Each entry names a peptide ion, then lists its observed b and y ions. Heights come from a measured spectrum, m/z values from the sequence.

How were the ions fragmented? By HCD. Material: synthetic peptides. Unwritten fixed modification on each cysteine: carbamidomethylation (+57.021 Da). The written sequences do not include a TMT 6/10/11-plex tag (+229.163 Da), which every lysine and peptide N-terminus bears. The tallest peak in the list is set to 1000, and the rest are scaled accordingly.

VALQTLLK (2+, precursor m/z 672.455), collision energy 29
	329.2386; I=1000 b1
	376.2757; I=770 y1
	400.2757; I=460 b2
	489.3598; I=420 y2
	513.3598; I=590 b3
	602.4438; I=310 y3
	641.4184; I=510 b4
	703.4915; I=610 y4
	742.4661; I=240 b5
	831.5501; I=440 y5
	855.5501; I=360 b6
	944.6342; I=480 y6
	968.6342; I=470 b7
	1015.6713; I=830 y7

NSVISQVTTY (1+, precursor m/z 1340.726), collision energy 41
	283.1288; I=20 y2
	344.2131; I=330 b1
	431.2452; I=1000 b2
	530.3136; I=610 b3
	643.3976; I=290 b4
	730.4297; I=160 b5
	858.4882; I=80 b6
	957.5566; I=20 b7

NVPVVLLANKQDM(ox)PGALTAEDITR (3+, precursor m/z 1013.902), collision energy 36
	175.1190; I=178 y1
	276.1666; I=56 y2
	344.2131; I=811 b1
	389.2507; I=400 y3
	443.2816; I=1000 b2
	504.2776; I=144 y4
	540.3343; I=33 b3
	633.3203; I=22 y5
	639.4027; I=178 b4
	704.3574; I=89 y6
	738.4711; I=211 b5
	753.9922; I=144 b10++
	805.4050; I=78 y7
	818.0215; I=100 b11++
	851.5552; I=189 b6
	875.5350; I=633 b12++
	918.4891; I=67 y8
	945.9933; I=22 y15++
	949.0527; I=78 b13++
	964.6393; I=100 b7
	989.5262; I=44 y9
	1035.6764; I=78 b8
	1038.5333; I=33 y17++
	1046.5476; I=56 y10
	1061.6084; I=11 b16++
	1095.0753; I=11 y18++
	1118.1504; I=11 b17++
	1143.6005; I=355 y11
	1149.7194; I=44 b9
	1151.6173; I=44 y19++
	1201.1516; I=22 y20++
	1250.6858; I=11 y21++
	1268.7141; I=56 b20++
	1290.6359; I=122 y12
	1299.2122; I=144 y22++
	1326.2275; I=33 b21++
	1348.7463; I=11 y23++
	1405.6627; I=33 y13
	1533.7213; I=22 y14

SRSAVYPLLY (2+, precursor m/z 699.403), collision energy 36
	182.0812; I=90 y1
	295.1652; I=120 y2
	365.7241; I=80 b5++
	447.2558; I=370 b6++
	473.3033; I=20 b2
	495.7821; I=1000 b7++
	505.3021; I=40 y4
	552.3242; I=650 b8++
	608.8662; I=130 b9++
	631.3725; I=30 b4
	730.4409; I=140 b5
	893.5042; I=420 b6
	990.5570; I=40 b7
	1103.6411; I=300 b8
	1216.7251; I=20 b9

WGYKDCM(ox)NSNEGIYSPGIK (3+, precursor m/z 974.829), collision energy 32
	322.2206; I=120 y4++
	376.2757; I=340 y1
	416.2495; I=110 b1
	489.3598; I=80 y2
	497.2997; I=40 b4++
	546.3813; I=80 y3
	554.8132; I=480 b5++
	634.8286; I=60 b6++
	636.3343; I=40 b3
	643.4340; I=1000 y4
	708.3463; I=60 b7++
	730.4661; I=510 y5
	765.3677; I=50 b8++
	808.8837; I=50 b9++
	865.9052; I=140 b10++
	893.5294; I=440 y6
	930.4265; I=210 b11++
	958.9372; I=290 b12++
	1006.6135; I=60 y7
	1015.4792; I=240 b13++
	1063.6349; I=240 y8
	1097.0109; I=120 b14++
	1140.5270; I=90 b15++
	1192.6775; I=70 y9
	1254.1191; I=40 y18++

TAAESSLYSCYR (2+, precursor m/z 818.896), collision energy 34
	175.1190; I=770 y1
	331.2179; I=1000 b1
	338.1823; I=180 y2
	402.2550; I=760 b2
	473.2921; I=580 b3
	498.2129; I=160 y3
	585.2449; I=210 y4
	602.3347; I=740 b4
	689.3668; I=310 b5
	776.3987; I=720 b6
	889.4828; I=890 b7
	948.4244; I=230 y7
	1035.4564; I=690 y8
	1052.5461; I=500 b8
	1139.5781; I=180 b9
	1164.4990; I=520 y9
	1235.5361; I=480 y10
	1299.6089; I=160 b10
	1306.5732; I=880 y11
	1462.6721; I=270 b11

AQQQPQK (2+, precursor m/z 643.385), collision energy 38
	301.2073; I=290 b1
	376.2757; I=360 y1
	429.2659; I=220 b2
	557.3245; I=200 b3
	601.3871; I=1000 y3
	685.3831; I=580 b4
	729.4457; I=110 y4
	857.5042; I=90 y5
	985.5628; I=170 y6